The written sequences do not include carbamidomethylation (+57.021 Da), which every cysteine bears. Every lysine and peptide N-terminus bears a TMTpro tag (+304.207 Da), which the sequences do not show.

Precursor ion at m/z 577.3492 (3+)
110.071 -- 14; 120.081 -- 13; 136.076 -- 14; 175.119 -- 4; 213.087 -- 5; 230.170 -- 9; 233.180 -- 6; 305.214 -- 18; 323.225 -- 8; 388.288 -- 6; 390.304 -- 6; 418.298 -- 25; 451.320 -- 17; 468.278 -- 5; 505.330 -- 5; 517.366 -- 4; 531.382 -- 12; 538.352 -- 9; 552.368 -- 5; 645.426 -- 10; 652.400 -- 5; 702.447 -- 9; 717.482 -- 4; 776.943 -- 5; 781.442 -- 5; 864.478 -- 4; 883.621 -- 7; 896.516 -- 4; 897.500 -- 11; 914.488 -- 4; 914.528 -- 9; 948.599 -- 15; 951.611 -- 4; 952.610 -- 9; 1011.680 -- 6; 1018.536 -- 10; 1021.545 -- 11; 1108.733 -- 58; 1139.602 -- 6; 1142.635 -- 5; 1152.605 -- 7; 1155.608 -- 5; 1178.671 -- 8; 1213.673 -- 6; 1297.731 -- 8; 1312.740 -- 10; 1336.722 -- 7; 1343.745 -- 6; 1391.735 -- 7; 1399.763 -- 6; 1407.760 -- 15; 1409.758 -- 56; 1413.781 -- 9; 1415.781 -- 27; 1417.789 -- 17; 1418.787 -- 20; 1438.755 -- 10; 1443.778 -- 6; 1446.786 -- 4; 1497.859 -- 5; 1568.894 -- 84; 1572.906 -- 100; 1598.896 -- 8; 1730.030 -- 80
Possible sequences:
1) IVTVVPQDTK + a sodium ion in place of a proton (+21.982 Da) (site open): 40%
Observed mass: 1729.026 Da
Peak annotations: whole tag at 305.214, a1+ at 390.304, b1+ at 418.298, y1+ at 451.320, b2+ at 517.366, y2+ at 552.368, b4+ at 717.482, y5+ at 914.488, b8+ at 1178.671, y8+ at 1213.673, y9+ at 1312.740, precursor+ at 1730.030

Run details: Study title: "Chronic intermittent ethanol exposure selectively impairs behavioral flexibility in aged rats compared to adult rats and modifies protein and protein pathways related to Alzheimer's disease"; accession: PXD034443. The sample material stems from Rattus norvegicus. Protease for the digest: trypsin. MS used: Q Exactive HF.